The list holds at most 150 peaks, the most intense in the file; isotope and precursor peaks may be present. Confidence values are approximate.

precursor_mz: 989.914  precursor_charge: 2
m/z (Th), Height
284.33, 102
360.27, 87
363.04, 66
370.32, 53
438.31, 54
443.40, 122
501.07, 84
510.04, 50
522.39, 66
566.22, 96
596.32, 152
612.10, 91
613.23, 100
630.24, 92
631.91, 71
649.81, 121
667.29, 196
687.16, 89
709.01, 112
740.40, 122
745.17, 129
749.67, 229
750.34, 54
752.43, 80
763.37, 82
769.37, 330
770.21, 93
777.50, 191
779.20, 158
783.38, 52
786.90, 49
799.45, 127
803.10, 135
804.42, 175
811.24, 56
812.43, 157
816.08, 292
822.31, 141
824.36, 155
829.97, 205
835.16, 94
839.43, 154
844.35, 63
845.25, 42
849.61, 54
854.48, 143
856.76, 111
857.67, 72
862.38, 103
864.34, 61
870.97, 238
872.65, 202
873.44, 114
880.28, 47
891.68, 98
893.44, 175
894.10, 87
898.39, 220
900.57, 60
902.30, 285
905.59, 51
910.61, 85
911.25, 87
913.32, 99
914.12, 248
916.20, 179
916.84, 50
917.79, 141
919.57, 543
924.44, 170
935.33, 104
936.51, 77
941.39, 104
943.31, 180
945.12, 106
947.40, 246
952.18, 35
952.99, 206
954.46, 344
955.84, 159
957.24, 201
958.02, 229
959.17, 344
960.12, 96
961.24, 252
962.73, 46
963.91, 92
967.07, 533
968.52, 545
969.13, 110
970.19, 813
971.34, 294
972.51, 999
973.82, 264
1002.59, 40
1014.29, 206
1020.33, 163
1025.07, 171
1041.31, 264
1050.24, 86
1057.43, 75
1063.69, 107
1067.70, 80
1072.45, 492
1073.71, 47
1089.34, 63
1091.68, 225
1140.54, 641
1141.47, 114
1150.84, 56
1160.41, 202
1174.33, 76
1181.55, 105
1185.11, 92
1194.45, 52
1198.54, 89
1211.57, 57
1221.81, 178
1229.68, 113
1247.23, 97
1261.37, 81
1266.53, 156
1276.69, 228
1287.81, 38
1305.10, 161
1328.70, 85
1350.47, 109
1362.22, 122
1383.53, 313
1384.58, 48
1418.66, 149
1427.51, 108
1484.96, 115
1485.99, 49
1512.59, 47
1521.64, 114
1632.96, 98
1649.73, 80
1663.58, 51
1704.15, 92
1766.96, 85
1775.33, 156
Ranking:
1. AM(+15.99)EFTGSVVENMTM(+15.99)EDR - 0.90
Elemental formula: C79H127N21O32S3
Explained intensity: 12%
Protein match: Aconitase/3-isopropylmalate dehydratase large subunit alpha/beta/alpha domain-containing protein (KP509_21G089800, A0A8T2SE73)
Position in protein: 276-292
Residues whose order the peaks leave open: M2-T5, G6-S7, E10-N11, M14-R17
Peak assignments:
y9: 1140.54
y16^2: 954.46
y12: 1383.53
y8: 1041.31
y5: 667.29
b8: 839.43
b5: 596.32
b7: 740.40
y9+i: 1141.47
b11: 1181.55
y4: 566.22
a8: 811.24
y12+i: 1384.58

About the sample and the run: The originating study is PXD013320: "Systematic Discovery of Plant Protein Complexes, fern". The biological source of the sample is Ceratopteris richardii. Conditions of this sample: run type: fraction series; material: frond extract; extract: native extract, size exclusion chromatography. Protein cleavage by trypsin. Instrument = Orbitrap Fusion. The fragment scans are low resolution (about ±0.5 m/z).